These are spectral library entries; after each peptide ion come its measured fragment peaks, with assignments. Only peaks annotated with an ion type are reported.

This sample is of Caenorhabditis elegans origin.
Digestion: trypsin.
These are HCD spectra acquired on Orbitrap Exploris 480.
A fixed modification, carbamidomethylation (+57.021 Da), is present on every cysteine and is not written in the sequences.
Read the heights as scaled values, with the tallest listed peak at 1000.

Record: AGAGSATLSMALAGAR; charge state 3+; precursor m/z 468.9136
'129.065': 228 (b2)
'157.133': 203 (internal-AL-CO)
'175.118': 198 (y1)
'185.128': 106 (internal-AL)
'200.102': 80 (b3)
'201.122': 99 (internal-LS)
'242.147': 64 (internal-LAG)
'286.151': 94 (y3-NH3)
'303.175': 496 (y3)
'374.213': 1000 (y4)
'487.297': 597 (y5)
'498.229': 118 (b7-H2O)
'558.334': 896 (y6)
'629.318': 77 (b8)
'689.374': 281 (y7)
'698.339': 201 (b9-H2O)
'776.402': 432 (y8)
ID confidence: 0.99

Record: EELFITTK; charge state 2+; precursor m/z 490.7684
'120.080': 993 (Imm-F)
'129.101': 143 (y1-H2O)
'130.086': 122 (y1-NH3)
'147.112': 303 (y1)
'175.106': 44 (internal-TT-CO)
'185.091': 37 (internal-TT-H2O)
'187.144': 48 (internal-IT-CO)
'197.128': 39 (internal-IT-H2O)
'203.102': 57 (internal-TT)
'215.138': 81 (internal-IT)
'230.148': 103 (y2-H2O)
'231.096': 444 (a2)
'233.163': 292 (internal-LF-CO)
'241.080': 277 (b2-H2O)
'248.159': 401 (y2)
'259.091': 298 (b2)
'261.158': 197 (internal-LF)
'305.182': 64 (y5^2)
'331.196': 55 (y3-H2O)
'349.206': 1000 (y3)
'354.164': 340 (b3-H2O)
'361.724': 66 (y6^2)
'372.178': 36 (b3)
'374.243': 39 (internal-LFI)
'444.279': 77 (y4-H2O)
'462.289': 796 (y4)
'501.234': 99 (b4-H2O)
'591.348': 40 (y5-H2O)
'609.357': 997 (y5)
'704.425': 22 (y6-H2O)
'722.440': 553 (y6)
'851.484': 57 (y7)
ID confidence: 0.99